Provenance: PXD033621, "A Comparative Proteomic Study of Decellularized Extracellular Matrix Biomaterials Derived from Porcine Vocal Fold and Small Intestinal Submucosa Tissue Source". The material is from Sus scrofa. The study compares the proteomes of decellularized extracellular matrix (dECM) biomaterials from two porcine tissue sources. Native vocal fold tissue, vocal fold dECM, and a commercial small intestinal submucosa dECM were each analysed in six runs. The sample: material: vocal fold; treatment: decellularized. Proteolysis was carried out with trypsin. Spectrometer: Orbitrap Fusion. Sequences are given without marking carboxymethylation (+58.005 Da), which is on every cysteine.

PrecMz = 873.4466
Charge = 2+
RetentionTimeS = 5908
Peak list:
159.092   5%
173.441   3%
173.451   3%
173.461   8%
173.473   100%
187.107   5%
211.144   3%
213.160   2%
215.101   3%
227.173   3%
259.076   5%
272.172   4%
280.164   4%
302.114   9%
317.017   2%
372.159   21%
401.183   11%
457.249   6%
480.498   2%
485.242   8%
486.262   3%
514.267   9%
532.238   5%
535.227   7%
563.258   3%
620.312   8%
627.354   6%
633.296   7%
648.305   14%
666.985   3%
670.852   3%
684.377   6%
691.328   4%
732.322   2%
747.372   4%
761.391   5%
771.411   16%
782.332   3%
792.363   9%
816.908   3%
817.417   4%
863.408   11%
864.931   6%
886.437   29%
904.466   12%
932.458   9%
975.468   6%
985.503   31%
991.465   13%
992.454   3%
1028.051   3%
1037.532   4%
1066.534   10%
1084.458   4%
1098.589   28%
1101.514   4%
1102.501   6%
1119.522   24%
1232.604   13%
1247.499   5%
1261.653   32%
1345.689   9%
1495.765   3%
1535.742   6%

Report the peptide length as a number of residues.
Number of residues: 16.

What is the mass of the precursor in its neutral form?
1744.879 Da; that is (m/z − 1.00728) times 2.

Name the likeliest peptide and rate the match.
LPCIYLVDSGGANLPR - 0.99

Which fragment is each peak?
187.107 (int. VD-CO), 211.144 (b2+), 213.160 (int. LV), 215.101 (int. VD), 259.076 (int. PC), 272.172 (y2+), 372.159 (b3+), 457.249 (a4+), 485.242 (b4+), 620.312 (a5+), 627.354 (y6+), 648.305 (b5+), 684.377 (y7+), 747.372 (int. PCIYLV), 761.391 (b6+), 771.411 (y8+), 816.908 (y15++), 864.931 (precursor-NH3++), 886.437 (y9+), 985.503 (y10+), 1098.589 (y11+), 1261.653 (y12+), 1535.742 (y14+)
Probable second peptide in the scan: WDVLIQQATQCLNR (2+, m/z 873.44): 302.114 (b2+), 401.183 (b3+), 514.267 (b4+), 563.258 (y4+), 792.363 (y6+), 863.408 (y7+), 991.465 (y8+), 1119.522 (y9+), 1232.604 (y10+), 1345.689 (y11+)